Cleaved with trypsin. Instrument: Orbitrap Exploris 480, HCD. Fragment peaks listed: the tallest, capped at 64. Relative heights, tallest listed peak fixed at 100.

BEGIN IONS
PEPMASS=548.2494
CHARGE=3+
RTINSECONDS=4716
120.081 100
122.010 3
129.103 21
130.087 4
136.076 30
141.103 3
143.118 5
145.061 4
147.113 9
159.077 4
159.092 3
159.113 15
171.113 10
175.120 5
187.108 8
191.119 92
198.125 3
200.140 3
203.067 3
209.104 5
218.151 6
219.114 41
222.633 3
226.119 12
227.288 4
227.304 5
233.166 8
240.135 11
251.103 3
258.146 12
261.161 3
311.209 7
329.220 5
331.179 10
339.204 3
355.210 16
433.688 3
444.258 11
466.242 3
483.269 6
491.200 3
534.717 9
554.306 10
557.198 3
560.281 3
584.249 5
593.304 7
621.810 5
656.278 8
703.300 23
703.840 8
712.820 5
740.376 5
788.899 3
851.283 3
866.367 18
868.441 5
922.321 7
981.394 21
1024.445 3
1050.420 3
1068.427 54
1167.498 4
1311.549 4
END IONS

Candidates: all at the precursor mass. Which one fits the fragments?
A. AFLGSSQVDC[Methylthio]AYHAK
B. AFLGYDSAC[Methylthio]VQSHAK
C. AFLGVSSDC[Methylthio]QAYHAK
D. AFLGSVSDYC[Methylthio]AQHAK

D.

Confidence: 99%
Identified fragments:
mz,ion
120.081,immonium F
129.103,y1-H2O
130.087,y1-NH3
136.076,immonium Y
143.118,LG-CO internal
145.061,GS internal
147.113,y1
159.113,SV-CO internal
171.113,LG internal
187.108,SV internal
191.119,a2
200.140,y2-H2O
203.067,SD internal
209.104,HA internal
218.151,y2
219.114,b2
233.166,FL-CO internal
240.135,LGS-H2O internal
258.146,LGS internal
261.161,FL internal
355.210,y3
433.688,y7^2+
466.242,y4-NH3
483.269,y4
491.200,y8^2+
534.717,y9^2+
554.306,y5
584.249,y10^2+
656.278,y12^2+
703.300,y6
712.820,y13^2+
866.367,y7
981.394,y8
1050.420,y9-H2O
1068.427,y9
1167.498,y10
1311.549,y12